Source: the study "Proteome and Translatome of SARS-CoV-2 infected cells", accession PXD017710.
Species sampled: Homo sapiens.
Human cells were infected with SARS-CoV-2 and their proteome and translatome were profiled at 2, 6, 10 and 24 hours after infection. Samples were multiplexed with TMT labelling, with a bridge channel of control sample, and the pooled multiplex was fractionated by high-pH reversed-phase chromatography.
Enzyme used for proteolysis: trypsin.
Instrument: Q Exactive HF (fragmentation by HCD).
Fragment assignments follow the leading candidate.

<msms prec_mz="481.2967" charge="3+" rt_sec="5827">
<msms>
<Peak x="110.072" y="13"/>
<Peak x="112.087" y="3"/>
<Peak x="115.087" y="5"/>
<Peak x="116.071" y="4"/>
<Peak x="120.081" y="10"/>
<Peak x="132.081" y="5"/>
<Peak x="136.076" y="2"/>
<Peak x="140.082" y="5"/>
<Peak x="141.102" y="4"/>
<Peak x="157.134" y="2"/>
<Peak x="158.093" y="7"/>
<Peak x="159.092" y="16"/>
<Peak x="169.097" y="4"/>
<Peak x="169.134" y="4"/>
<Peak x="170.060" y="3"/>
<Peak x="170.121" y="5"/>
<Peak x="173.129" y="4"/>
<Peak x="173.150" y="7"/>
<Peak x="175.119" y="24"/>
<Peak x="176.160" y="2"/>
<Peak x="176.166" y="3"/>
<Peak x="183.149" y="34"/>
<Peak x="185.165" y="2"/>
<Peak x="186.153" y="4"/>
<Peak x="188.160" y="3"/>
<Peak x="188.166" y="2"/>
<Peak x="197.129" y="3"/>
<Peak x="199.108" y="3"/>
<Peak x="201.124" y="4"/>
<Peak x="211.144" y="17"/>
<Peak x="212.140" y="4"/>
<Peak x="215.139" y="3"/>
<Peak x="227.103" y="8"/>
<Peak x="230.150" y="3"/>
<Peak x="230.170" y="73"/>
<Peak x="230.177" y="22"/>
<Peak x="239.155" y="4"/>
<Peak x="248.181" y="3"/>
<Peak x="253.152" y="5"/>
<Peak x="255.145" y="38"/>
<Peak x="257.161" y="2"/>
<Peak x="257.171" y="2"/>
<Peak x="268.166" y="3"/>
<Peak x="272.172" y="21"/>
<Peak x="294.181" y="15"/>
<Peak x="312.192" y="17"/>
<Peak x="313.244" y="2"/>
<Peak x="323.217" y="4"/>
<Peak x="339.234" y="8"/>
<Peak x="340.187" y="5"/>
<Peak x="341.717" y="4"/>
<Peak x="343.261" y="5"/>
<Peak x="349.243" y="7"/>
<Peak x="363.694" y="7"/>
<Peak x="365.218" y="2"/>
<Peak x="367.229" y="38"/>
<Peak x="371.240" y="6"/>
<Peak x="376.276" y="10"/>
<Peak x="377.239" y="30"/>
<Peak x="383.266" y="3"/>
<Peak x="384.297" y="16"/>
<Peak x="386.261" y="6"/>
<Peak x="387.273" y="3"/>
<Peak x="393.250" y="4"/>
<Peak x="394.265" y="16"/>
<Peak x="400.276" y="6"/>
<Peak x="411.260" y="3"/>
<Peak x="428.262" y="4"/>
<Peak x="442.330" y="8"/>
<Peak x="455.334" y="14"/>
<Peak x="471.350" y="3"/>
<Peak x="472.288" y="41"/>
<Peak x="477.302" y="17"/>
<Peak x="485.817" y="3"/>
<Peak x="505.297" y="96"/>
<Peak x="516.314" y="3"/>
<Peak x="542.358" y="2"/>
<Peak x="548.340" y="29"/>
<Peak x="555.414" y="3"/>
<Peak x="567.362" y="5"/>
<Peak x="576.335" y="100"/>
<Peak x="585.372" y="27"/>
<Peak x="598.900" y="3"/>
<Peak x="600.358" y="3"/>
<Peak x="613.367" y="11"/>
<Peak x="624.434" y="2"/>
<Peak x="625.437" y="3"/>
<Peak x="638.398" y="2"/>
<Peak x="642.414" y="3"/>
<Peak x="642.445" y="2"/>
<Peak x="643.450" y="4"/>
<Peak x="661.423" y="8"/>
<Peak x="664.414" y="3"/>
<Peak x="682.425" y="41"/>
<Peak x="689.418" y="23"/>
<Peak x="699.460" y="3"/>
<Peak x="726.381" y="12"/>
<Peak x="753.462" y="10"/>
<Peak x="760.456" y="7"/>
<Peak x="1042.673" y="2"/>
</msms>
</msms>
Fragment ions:
ion	m/z
b3	576.335
b2	505.297
cleaved tag	230.170
y4	472.288
y6	682.425
y2-NH3	255.145
internal PL-CO	183.149
b1	377.239
a3	548.340
y5	585.372
y1	175.119
b4	689.418
y2	272.172
internal PL	211.144
a2	477.302
internal PLT	312.192
internal PLT-H2O	294.181
immonium F	120.081
y7	753.462
a4	661.423
a1	349.243
b5	760.456
y1-NH3	158.093
y3	371.240
y5-H2O	567.362
internal AP-CO	141.102
internal TV-CO	173.129
internal AP	169.097
internal VP-CO	169.134
internal TV	201.124
y6++	341.717
internal LT	215.139
internal PLTV	411.260
immonium R-NH3	112.087
internal VP	197.129
y6-H2O	664.414
Top candidate: [TMT6plex]-FQAIAPLTVPR (near certain, 99%)
Monoisotopic mass: 1440.8656 Da
Precursor error: +1.9 ppm
Matched intensity: 67%
Taxon: Homo sapiens